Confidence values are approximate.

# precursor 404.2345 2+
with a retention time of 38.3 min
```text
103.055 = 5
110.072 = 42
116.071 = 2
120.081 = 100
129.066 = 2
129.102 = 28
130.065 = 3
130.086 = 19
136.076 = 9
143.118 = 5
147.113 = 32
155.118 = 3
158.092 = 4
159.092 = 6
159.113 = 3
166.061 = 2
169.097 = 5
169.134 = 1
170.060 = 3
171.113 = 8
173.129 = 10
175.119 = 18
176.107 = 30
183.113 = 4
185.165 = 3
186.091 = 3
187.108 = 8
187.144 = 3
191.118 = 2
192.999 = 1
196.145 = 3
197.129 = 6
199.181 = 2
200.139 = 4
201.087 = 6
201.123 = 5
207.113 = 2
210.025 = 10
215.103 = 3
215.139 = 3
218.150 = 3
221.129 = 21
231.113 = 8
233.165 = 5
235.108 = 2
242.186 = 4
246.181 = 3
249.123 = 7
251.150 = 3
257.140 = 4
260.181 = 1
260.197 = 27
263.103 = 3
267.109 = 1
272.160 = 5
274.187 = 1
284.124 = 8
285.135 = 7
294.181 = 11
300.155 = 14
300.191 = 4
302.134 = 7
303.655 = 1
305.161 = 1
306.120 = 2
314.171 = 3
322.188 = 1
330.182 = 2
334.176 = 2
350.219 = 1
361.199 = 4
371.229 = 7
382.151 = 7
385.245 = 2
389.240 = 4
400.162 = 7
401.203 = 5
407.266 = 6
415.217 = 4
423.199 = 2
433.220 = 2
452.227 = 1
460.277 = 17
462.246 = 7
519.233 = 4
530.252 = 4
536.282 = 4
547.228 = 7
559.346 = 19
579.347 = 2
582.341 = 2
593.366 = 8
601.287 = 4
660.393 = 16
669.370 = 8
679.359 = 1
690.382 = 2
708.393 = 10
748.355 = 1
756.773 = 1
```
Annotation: 120.08 (F immonium), 147.11 (y1), 129.10 (y1-H2O), 130.09 (y1-NH3), 294.18 (y2), 708.39 (y6), 284.12 (b3-H2O), 187.11 (a2), 593.37 (y5), 302.13 (b3), 407.27 (y3), 401.20 (b4), 415.22 (DSVL internal), 300.19 (SVL internal), 215.10 (b2), 690.38 (y6-H2O)
Proposed sequence: VDSVLFK (confidence 90%)
PTMs: none
Formula: C38H62N8O11
Calculated monoisotopic mass: 806.4538 Da
Precursor mass error: +0.8 ppm
Bonds covered: 6 of 6
Observed mass: 806.454 Da
Further peaks fit a co-eluting peptide: FTVAELK [z=2] - 249.12 (b2), 260.20 (y2), 389.24 (y3), 460.28 (y4), 559.35 (y5), 660.39 (y6)

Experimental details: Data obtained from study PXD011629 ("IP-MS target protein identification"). Sample details: material: SDS-PAGE gel band of immunoprecipitate; treatment: immunoprecipitation with monoclonal antibody; extract: antibody pull-down, in-gel digest. The protein sample was treated with trypsin for digestion. Fragmentation | HCD.